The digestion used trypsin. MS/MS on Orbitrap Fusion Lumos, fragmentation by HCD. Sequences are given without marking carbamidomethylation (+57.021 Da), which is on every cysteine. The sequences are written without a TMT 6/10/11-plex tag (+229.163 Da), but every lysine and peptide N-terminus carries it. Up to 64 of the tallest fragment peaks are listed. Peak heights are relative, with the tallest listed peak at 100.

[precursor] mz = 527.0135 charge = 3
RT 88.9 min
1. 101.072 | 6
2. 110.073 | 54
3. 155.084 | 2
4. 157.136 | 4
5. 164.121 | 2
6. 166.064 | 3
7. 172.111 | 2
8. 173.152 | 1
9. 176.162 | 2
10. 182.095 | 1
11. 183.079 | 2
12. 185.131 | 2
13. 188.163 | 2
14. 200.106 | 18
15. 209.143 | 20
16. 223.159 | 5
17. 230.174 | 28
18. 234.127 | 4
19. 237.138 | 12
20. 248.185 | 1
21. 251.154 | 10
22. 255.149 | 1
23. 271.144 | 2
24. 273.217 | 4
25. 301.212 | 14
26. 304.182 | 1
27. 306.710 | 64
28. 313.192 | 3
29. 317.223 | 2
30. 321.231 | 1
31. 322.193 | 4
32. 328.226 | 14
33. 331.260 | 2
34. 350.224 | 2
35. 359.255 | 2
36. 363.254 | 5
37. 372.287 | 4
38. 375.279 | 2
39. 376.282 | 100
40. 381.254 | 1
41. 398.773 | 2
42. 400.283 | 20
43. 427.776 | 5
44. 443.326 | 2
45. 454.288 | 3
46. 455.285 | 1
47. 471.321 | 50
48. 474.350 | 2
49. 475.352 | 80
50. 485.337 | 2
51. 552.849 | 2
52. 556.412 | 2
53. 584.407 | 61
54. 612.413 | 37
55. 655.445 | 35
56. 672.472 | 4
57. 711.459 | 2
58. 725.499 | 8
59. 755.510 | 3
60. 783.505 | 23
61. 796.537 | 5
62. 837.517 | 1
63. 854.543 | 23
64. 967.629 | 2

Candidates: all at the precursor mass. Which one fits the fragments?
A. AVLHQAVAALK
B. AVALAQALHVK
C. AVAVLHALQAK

Candidate B, AVALAQALHVK. The matched b and y ions number 3 for A, 17 for B and 4 for C.

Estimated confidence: 0.99
Assignments: 101.072 = Imm-Q; 110.073 = Imm-H; 157.136 = int(AL-CO); 172.111 = int(AQ-CO); 185.131 = int(AL); 200.106 = int(AQ); 209.143 = int(HV-CO); 223.159 = int(LH-CO); 230.174 = cleaved tag; 237.138 = int(HV); 251.154 = int(LH); 271.144 = int(AQA); 273.217 = a1; 301.212 = b1; 306.710 = y3++; 313.192 = int(LAQ); 322.193 = int(ALH); 350.224 = int(LHV); 359.255 = y1-NH3; 363.254 = y4++; 372.287 = a2; 376.282 = y1; 398.773 = y5++; 400.283 = b2; 443.326 = a3; 454.288 = y6-NH3++; 471.321 = b3; 475.352 = y2; 552.849 = b9++; 556.412 = a4; 584.407 = b4; 612.413 = y3; 655.445 = b5; 725.499 = y4; 755.510 = a6; 783.505 = b6; 796.537 = y5; 837.517 = b7-NH3; 854.543 = b7; 967.629 = b8